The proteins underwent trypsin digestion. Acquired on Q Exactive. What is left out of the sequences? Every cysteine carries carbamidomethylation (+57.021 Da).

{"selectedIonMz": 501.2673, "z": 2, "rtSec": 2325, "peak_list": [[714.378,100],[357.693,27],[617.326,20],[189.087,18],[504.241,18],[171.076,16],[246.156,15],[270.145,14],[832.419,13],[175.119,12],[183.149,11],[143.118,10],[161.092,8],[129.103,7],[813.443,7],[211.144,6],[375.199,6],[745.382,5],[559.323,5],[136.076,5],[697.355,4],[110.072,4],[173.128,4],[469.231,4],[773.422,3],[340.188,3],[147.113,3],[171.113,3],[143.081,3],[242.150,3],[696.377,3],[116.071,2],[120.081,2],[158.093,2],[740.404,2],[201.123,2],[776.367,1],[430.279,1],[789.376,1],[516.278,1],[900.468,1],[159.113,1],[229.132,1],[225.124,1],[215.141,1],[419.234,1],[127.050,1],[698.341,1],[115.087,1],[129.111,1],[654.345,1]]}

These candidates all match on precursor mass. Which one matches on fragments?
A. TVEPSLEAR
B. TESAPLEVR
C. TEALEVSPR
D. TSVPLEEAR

It is D, TSVPLEEAR.

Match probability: 99%
Matched peaks: 158.093 is y_1-NH3, 161.092 is a_2, 171.076 is b_2-H2O, 175.119 is y_1, 183.149 is internal-PL-CO, 189.087 is b_2, 211.144 is internal-PL, 229.132 is y_2-NH3, 246.156 is y_2, 270.145 is b_3-H2O, 340.188 is internal-PLE, 357.693 is y_6^2+, 375.199 is y_3, 469.231 is internal-PLEE, 504.241 is y_4, 617.326 is y_5, 697.355 is y_6-NH3, 714.378 is y_6, 813.443 is y_7